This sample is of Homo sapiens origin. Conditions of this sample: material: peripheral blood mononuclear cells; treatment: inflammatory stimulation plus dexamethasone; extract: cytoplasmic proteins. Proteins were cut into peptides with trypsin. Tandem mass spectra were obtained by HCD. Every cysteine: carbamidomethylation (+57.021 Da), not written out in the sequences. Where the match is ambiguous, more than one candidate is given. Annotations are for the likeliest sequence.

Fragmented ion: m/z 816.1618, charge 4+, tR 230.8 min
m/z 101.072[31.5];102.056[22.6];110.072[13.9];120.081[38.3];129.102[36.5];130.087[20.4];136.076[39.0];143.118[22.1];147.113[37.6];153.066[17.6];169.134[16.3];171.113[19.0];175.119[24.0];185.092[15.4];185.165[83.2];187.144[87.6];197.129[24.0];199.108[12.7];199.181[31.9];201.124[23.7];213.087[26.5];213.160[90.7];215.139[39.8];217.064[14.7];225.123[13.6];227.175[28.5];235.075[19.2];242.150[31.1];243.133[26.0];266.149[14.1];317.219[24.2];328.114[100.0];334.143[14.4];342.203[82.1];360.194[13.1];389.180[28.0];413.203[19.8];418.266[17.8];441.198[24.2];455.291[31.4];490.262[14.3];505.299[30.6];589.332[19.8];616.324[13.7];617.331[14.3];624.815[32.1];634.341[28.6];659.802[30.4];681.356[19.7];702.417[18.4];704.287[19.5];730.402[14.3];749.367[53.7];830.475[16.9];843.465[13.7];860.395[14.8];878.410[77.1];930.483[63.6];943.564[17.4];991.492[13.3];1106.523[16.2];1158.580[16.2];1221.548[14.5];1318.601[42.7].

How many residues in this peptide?
29 amino acid residues.

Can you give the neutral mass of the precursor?
With 1.00728 as the proton mass, (m/z − 1.00728) × 4 = 3260.618 Da.

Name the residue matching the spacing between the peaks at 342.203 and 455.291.
It works out to 113.088, which fits leucine or isoleucine (L/I) (residue mass 113.084).

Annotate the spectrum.
147.113  y1 +K
317.219  y3 +GL
418.266  y4 +T
505.299  y5 +S
634.341  y6 +E
749.367  y7 +D
878.410  y8 +E
991.492  y9 +I
1106.523  y10 +D
1221.548  y11 +D
1318.601  y12 +P
659.802  y12++
213.160  b2 +VL
342.203  b3 +E
455.291  b4 +L
843.465  b7 +PYQ
129.102  y1-H2O
130.087  y1-NH3
201.124  y4-NH3++
860.395  y8-H2O
185.165  a2
143.118  int(GL-CO)
171.113  int(GL)
185.092  int(PD-CO)
199.181  int(IL-CO)
213.087  int(PD)
215.139  int(LE-CO)
217.064  int(SM[Oxidation]-H2O)
225.123  int(LE-H2O)
227.175  int(IL)
235.075  int(SM[Oxidation])
243.133  int(LE)
328.114  int(PDD)
334.143  int(SM[Oxidation]V)
360.194  int(M[Oxidation]VI)
389.180  int(PYQ)
441.198  int(LPDD)
704.287  int(PYQGEE)
101.072  imm. Q
102.056  imm. E
136.076  imm. Y

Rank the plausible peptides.
VLELPYQGEELSM[Oxidation]VILLPDDIEDESTGLK [0.99]